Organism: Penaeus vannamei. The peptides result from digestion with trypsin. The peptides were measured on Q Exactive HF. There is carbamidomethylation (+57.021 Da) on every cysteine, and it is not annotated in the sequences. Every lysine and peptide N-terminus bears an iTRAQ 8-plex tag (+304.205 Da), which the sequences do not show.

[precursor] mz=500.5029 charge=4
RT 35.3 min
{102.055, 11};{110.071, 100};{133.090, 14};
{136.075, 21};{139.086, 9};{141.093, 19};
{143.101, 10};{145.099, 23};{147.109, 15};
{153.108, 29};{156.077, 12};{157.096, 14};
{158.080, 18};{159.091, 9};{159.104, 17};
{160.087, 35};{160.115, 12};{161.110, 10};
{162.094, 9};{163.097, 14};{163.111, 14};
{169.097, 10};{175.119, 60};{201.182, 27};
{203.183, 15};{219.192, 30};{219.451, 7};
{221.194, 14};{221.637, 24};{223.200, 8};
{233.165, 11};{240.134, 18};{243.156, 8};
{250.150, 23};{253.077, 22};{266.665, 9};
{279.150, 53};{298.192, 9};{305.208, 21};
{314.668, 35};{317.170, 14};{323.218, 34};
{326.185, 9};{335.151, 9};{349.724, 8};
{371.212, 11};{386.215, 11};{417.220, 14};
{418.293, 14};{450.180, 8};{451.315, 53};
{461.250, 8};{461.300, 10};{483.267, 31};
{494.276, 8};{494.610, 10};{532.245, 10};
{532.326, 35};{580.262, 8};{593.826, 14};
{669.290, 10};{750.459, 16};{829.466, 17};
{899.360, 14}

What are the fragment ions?
175.119 -> y1 | 417.220 -> y3 | 532.245 -> y4 | 669.290 -> y5 | 335.151 -> y5^2 | 899.360 -> y7 | 450.180 -> y7^2 | 580.262 -> y9^2 | 221.637 -> b1^2 | 279.150 -> b2^2 | 314.668 -> b3^2 | 371.212 -> b4^2 | 494.276 -> b6^2 | 110.071 -> imm H

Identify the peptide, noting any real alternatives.
HDALVFIDN(deam)HDNQR
Reliability: 0.98

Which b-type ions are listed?
b1, b2, b3, b4 and b6.

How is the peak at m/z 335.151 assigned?
m/z 335.151 is y5^2: the last 5 residues (HDNQR), charge 2+.

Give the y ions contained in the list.
y1, y3, y4, y5, y7 and y9.

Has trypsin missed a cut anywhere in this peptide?
No, none.